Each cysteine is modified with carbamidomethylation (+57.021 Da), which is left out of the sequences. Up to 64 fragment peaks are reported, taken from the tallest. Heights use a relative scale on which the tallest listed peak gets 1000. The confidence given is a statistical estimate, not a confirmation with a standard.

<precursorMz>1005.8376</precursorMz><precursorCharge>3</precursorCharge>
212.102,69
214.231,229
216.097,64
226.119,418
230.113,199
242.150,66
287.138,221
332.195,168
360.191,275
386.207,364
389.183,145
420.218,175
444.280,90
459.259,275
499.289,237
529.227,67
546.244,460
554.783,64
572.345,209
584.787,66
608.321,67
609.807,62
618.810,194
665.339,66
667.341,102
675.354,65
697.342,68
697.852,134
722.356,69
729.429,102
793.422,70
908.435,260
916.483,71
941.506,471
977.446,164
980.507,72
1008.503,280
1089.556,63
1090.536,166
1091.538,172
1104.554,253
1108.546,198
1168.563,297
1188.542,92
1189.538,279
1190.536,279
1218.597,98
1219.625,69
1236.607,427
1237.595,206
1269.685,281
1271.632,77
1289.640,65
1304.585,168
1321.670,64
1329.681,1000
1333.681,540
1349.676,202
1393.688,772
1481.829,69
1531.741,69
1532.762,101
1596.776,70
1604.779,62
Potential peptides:
1. ATLQGHGGWVTQIATTPQYPDM[Oxidation]ILSASR | 0.90
Modifications: oxidation on M22
Precursor mass error: -0.3 ppm
Explained intensity: 43%
Bonds covered: 11 of 27
Observed mass: 3014.491 Da
Stretches of unproven order: A1-H6, V10-T11, A14-T16, P17-Q18, Y19-D21, M22-L24, S25-R28
Peak identities: y12-CH4SO at 1329.681; y12 at 1393.688; y9-CH4SO at 941.506; b12 at 1236.607; y10 at 1168.563; b9 at 908.435; b13 at 1349.676; b11 at 1108.546; b12++ at 618.810; y4 at 420.218; b11-NH3 at 1091.538; b11-H2O at 1090.536; internal-PQY at 389.183; y7-CH4SO at 729.429; b12-H2O at 1218.597; y7 at 793.422; b8 at 722.356; y12++ at 697.342; b6 at 608.321; y10++ at 584.787; b7 at 665.339; b24-H2O++ at 1289.640; b13++ at 675.354; b11++ at 554.783; b12-H2O++ at 609.807

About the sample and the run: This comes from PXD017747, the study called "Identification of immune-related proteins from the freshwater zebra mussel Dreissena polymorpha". Sample source (organism): Dreissena polymorpha. For digestion, trypsin was used. Spectrometer: Q Exactive HF.